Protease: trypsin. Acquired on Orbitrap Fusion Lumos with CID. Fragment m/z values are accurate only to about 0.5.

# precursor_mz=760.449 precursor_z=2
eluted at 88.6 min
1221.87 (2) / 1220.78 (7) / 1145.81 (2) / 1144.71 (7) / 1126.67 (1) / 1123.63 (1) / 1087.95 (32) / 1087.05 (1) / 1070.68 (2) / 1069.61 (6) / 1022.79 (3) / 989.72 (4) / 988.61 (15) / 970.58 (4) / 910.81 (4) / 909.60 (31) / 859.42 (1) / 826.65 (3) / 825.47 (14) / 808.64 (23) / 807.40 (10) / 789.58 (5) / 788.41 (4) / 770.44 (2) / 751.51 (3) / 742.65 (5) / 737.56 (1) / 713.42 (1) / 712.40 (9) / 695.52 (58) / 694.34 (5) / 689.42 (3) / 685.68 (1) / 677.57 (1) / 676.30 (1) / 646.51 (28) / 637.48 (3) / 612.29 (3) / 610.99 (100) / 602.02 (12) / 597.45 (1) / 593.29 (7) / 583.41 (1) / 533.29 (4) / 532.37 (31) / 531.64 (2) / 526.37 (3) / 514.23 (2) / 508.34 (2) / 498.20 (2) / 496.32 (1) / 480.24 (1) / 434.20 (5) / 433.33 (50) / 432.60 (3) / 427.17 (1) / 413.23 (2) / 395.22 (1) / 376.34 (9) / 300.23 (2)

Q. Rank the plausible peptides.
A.
1) DIAPTLTLYVGK[+229.1629] - 99%

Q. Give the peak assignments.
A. y1+ (376.34); y2+ (433.33); y3+ (532.37); y4+ (695.52); y5+ (808.64); y6+ (909.60); y7+ (1022.79); y9+ (1220.78); y9++ (610.99); y10++ (646.51); b7+ (712.40); b8+ (825.47); b9+ (988.61); b11+ (1144.71); y9-H2O++ (602.02); y10-H2O++ (637.48); b6-H2O+ (593.29); b7-H2O+ (694.34); b8-H2O+ (807.40); b9-H2O+ (970.58); b10-H2O+ (1069.61); b11-H2O+ (1126.67); precursor-H2O++ (751.51); y2+ isotope (434.20); y3+ isotope (533.29); b7+ isotope (713.42); b8+ isotope (826.65); b9+ isotope (989.72); b10-H2O+ isotope (1070.68); b11+ isotope (1145.81); y9+ isotope (1221.87)

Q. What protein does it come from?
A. Haptoglobin (HP, P00738), residues 216 to 227; the same sequence is also encoded elsewhere (other genes: 1).

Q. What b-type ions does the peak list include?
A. b7, b8, b9 and b11.

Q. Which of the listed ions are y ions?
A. y1, y2, y3, y4, y5, y6, y7, y9 and y10.